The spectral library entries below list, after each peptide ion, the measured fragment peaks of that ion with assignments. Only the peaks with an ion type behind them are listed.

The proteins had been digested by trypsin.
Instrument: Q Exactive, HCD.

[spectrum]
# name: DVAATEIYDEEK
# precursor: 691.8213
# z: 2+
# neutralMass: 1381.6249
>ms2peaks
187.108=999 [a2]
215.103=632 [b2]
286.140=337 [b3]
1026.463=198 [y8]
1168.537=169 [y10]
683.288=156 [y5]
796.372=150 [y6]
1097.500=142 [y9]
520.225=114 [y4]
925.415=99 [y7]
136.076=68 [imm(Y)]
129.102=67 [y1-H2O]
387.187=66 [y3-H2O]
231.097=63 [internal TE]
276.155=61 [y2]
147.113=58 [y1]
357.177=56 [b4]
405.197=56 [y3]
143.082=49 [internal AA]
258.145=43 [a3]
115.087=42 [internal AA-CO]
226.118=34 [internal AAT-H2O]
1150.527=33 [y10-H2O]
244.129=32 [internal AAT]
575.766=29 [y10-H2O(2+)]
344.182=29 [internal TEI]
130.086=28 [y1-NH3]
1079.489=28 [y9-H2O]
245.077=27 [internal DE]
279.097=27 [internal YD]
213.087=26 [internal TE-H2O]
173.092=26 [internal AT]
284.124=24 [internal ATE-H2O]
203.103=24 [internal TE-CO]
408.140=21 [internal YDE]
907.403=21 [y7-H2O]
242.150=21 [internal VAA]
102.055=21 [imm(E)]
540.247=20 [y9-H2O(2+)]
155.082=20 [internal AT-H2O]
171.113=19 [internal VA]
302.134=18 [internal ATE]
537.182=16 [internal YDEE]
374.119=15 [internal DEE]
440.215=15 [b5-H2O]
373.171=15 [internal AATE]
392.181=14 [internal IYD]
458.224=14 [b5]
243.134=13 [internal EI]
569.257=13 [b6-H2O]
Confidence: confident

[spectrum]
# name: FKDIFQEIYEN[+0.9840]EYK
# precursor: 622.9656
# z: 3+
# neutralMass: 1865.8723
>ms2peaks
136.076=999 [imm(Y)]
846.351=903 [y6]
129.102=655 [y1-H2O]
310.176=418 [y2]
683.288=387 [y5]
147.113=377 [y1]
554.246=293 [y4]
908.450=280 [b7]
201.123=268 [internal DI-CO]
249.160=265 [internal IY-CO]
959.435=240 [y7]
408.140=200 [internal YEN[+0.9840]]
504.282=190 [b4]
130.086=180 [y1-NH3]
276.134=178 [internal FQ]
293.113=176 [internal YE]
537.183=176 [internal YEN[+0.9840]E]
391.197=175 [b3]
229.118=169 [internal DI]
421.208=157 [y3-H2O]
245.077=149 [internal EN[+0.9840]]
215.139=144 [internal EI-CO]
265.118=127 [internal YE-CO]
439.218=122 [y3]
276.170=117 [b2]
1088.481=115 [y8]
258.108=109 [internal QE]
651.355=108 [b5]
374.120=107 [internal EN[+0.9840]E]
243.134=91 [internal EI]
891.430=90 [b7-NH3]
779.409=90 [b6]
277.154=87 [internal IY]
Confidence: confident

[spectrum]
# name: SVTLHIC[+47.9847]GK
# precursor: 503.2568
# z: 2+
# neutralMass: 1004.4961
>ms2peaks
86.097=999 [imm(L/I)]
159.113=772 [a2]
129.102=567 [y1-H2O]
72.081=480 [imm(V)]
84.081=297 [imm(K-NH3)]
187.144=274 [internal TL-CO]
147.113=190 [y1]
204.134=187 [y2]
187.108=179 [b2]
110.072=141 [imm(H)]
819.403=118 [y7]
215.139=106 [internal TL]
605.271=106 [y5]
74.061=102 [imm(T)]
130.086=98 [y1-NH3]
352.198=98 [internal TLH]
355.128=92 [y3]
465.283=66 [internal TLHI]
173.129=41 [internal VT-CO]
201.123=36 [internal VT]
718.359=35 [y6]
Confidence: probable